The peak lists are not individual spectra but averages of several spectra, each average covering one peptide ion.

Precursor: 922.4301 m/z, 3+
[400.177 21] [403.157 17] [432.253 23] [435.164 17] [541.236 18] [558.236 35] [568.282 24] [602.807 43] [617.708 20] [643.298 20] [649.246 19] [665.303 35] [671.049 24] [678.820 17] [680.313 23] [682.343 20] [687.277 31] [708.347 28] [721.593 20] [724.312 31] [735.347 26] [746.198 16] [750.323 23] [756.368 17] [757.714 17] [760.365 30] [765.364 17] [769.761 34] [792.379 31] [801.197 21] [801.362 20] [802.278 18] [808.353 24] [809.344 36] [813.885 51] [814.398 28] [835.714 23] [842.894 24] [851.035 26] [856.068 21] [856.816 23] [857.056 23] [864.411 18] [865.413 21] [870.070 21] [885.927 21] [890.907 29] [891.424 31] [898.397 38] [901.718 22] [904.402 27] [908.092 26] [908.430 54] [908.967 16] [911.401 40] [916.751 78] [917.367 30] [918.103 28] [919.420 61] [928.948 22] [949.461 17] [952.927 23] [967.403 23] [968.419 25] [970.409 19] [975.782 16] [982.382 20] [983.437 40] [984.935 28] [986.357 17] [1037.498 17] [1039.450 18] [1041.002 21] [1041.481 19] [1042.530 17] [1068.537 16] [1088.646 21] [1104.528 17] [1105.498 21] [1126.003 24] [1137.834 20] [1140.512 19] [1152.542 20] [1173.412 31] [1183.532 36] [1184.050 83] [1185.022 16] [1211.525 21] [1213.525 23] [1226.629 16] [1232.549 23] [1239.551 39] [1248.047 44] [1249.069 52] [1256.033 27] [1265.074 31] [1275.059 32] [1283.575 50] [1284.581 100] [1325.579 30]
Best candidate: AQAETGEIK(ac)GHYLN(deam)ATAGTC(cam)EEMIK (prob. 0.75); alternatively AQAETGEIKGHYLN(deam)ATAGTC(cam)EEMIK(ac) (prob. 0.25)
Source protein: Ribulose bisphosphate carboxylase large chain (rbcL, P00874); Protein positions: 228-252
What each peak is (best match): 1184.05 [y21++ M+1]; 916.75 [precursor-NH3+++]; 919.42 [b18-H2O++]; 813.89 [b15++]; 1283.58 [y23++]; 1248.05 [y22++]; 983.44 [y17++]; 1239.55 [y22-NH3++]; 898.40 [y16++]; 809.34 [y6]; 1183.53 [y21++]; 558.24 [b6]; 1275.06 [y23-NH3++]; 891.42 [b17-NH3++]; 687.28 [b7]; 792.38 [y14-H2O++]; 1325.58 [y12]; 890.91 [b17-H2O++]; 814.40 [b15++ M+1]; 968.42 [y8 M+1]; 967.40 [y8]; 400.18 [b4]; 801.36 [y14++]; 970.41 [b19-NH3++]; 864.41 [b16++]; 541.24 [b6-NH3]; 1104.53 [y19++]

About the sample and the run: Organism(s): Zea mays. These are CID spectra.